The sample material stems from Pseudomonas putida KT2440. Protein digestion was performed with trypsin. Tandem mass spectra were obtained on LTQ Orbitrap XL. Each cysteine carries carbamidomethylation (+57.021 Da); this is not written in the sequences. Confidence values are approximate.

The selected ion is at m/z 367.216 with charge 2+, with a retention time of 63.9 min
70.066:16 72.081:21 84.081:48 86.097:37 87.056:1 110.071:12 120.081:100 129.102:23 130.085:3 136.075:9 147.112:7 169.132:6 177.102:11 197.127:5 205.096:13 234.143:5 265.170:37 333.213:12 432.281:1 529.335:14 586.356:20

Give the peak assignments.
- Imm-P, 70.07
- Imm-V, 72.08
- Imm-K-NH3, 84.08
- Imm-F, 120.08
- y1-H2O, 129.10
- y1-NH3, 130.09
- y1, 147.11
- internal PV-CO, 169.13
- a2, 177.10
- internal PV, 197.13
- b2, 205.10
- y2, 234.14
- y5(2+), 265.17
- y3, 333.21
- y4, 432.28
- y5, 529.34
- y6, 586.36

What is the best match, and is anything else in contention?
FGPVVSK (99%)

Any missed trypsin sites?
None.

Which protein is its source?
GTP pyrophosphokinase (relA, Q88MB8), residues 108 to 114.